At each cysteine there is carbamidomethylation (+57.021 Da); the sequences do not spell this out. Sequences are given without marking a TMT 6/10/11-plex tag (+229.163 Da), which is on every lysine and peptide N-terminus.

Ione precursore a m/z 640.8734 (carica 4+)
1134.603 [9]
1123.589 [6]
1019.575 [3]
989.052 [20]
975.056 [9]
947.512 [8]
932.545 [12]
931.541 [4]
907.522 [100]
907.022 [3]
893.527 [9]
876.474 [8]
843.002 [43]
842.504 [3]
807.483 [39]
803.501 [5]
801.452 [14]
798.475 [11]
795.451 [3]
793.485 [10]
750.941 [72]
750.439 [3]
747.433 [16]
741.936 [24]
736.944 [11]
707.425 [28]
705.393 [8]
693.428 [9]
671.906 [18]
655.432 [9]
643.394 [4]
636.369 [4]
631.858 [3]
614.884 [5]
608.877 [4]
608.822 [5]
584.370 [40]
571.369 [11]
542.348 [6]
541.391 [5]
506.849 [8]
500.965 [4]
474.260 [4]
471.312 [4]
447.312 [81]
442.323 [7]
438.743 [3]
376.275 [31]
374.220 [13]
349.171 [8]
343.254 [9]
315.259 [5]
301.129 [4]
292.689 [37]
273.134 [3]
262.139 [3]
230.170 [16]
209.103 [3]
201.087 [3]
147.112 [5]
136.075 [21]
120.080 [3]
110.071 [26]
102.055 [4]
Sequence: LQALKESGGASLAEYHAK (high)
Mods: only the fixed ones | Elemental formula: C106[13C]12H193N26[15N]3O33 | Theoretical neutral mass: 2559.4629 Da | Error: +0.6 ppm | Cleavages seen: 17 of 17 | Protein: Apolipoprotein A-I (APOA1, A0ABI7YH13) | Taxon: Felis catus | Order not shown by the fragments: none
Peak labels:
907.52 → b14++
447.31 → y2
750.94 → b11++
843.00 → b13++
584.37 → y3
807.48 → b12++
292.69 → y3++
376.28 → y1
707.43 → b10++
110.07 → imm. H
741.94 → b11-H2O++
136.08 → imm. Y
989.05 → b15++
671.91 → b9++
747.43 → y4
230.17 → intact tag
374.22 → y4++
571.37 → b6++
798.48 → b12-H2O++
655.43 → b4
343.25 → b1
876.47 → y5
947.51 → y6
506.85 → b5++
705.39 → b16+++
542.35 → b3
315.26 → a1
614.88 → b7++
301.13 → YH internal
636.37 → precursor-H2O++++
471.31 → b2
102.06 → imm. E
474.26 → y6++
643.39 → b8++
438.74 → y5++
209.10 → HA internal
273.13 → YH-CO internal
201.09 → AE internal

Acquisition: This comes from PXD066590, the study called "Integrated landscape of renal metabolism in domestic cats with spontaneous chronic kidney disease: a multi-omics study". In terms of species, the sample is from Felis catus. Experimental condition: material: kidney medulla. Digestion was done with trypsin. Analysis was carried out on Orbitrap Fusion Lumos.